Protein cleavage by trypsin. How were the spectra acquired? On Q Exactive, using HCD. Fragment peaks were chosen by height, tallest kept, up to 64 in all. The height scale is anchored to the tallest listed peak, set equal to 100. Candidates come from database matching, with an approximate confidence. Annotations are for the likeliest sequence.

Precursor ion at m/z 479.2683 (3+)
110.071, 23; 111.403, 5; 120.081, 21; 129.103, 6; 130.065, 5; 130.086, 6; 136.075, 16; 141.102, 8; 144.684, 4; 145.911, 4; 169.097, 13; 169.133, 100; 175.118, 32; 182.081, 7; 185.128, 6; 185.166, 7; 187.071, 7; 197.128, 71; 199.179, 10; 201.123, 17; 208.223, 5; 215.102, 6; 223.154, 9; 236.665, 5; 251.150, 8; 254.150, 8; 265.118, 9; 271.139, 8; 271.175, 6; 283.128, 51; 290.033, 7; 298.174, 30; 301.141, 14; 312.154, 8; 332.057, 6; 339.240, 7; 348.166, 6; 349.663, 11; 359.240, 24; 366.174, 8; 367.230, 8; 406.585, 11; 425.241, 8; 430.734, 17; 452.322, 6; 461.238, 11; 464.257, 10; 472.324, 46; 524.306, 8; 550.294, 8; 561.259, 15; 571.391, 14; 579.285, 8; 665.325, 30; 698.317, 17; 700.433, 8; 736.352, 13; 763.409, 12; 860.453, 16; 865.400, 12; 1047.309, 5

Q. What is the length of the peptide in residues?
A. Length: 13 residues.

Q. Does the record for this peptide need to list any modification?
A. No modification to report.

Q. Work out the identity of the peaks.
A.
- immonium H, 110.071
- y1, 175.118
- a2, 223.154
- y4²⁺, 236.665
- b2, 251.150
- y2-NH3, 271.175
- b3-H2O, 348.166
- y3, 359.240
- b3, 366.174
- y4, 472.324
- b5, 550.294
- y5, 571.391
- b6, 665.325
- y6, 700.433
- b7, 736.352
- b8, 865.400

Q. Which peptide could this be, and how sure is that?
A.
  HIDLADAEVLALR (0.99)